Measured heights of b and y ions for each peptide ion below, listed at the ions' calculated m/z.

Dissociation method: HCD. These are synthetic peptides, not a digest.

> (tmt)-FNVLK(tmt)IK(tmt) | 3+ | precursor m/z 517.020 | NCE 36
376.28 ... 69 "y1"
377.24 ... 39 "b1"
423.81 ... 15 "y3²⁺"
480.35 ... 44 "y4²⁺"
489.36 ... 58 "y2"
491.28 ... 35 "b2"
529.89 ... 33 "y5²⁺"
530.85 ... 50 "b5²⁺"
586.91 ... 100 "y6²⁺"
590.35 ... 39 "b3"
703.43 ... 28 "b4"
846.62 ... 22 "y3"
959.70 ... 15 "y4"
1058.77 ... 4 "y5"

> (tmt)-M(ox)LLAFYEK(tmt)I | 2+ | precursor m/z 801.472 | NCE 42
377.21 ... 56 "b1"
489.36 ... 100 "y2"
490.29 ... 30 "b2"
603.37 ... 19 "b3"
618.40 ... 51 "y3"
674.41 ... 16 "b4"
781.47 ... 62 "y4"
821.48 ... 8 "b5"
928.53 ... 49 "y5"
999.57 ... 59 "y6"
1112.66 ... 29 "y7"
1225.74 ... 14 "y8"

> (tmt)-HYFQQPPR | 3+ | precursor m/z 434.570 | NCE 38
175.12 ... 26 "y1"
184.12 ... 5 "b1²⁺"
185.12 ... 6 "y3²⁺"
265.65 ... 7 "b2²⁺"
272.17 ... 17 "y2"
339.18 ... 5 "b3²⁺"
367.23 ... 100 "b1"
369.22 ... 53 "y3"
403.21 ... 6 "b4²⁺"
497.28 ... 15 "y4"
530.29 ... 45 "b2"
625.34 ... 12 "y5"
677.36 ... 14 "b3"
772.41 ... 3 "y6"
805.42 ... 4 "b4"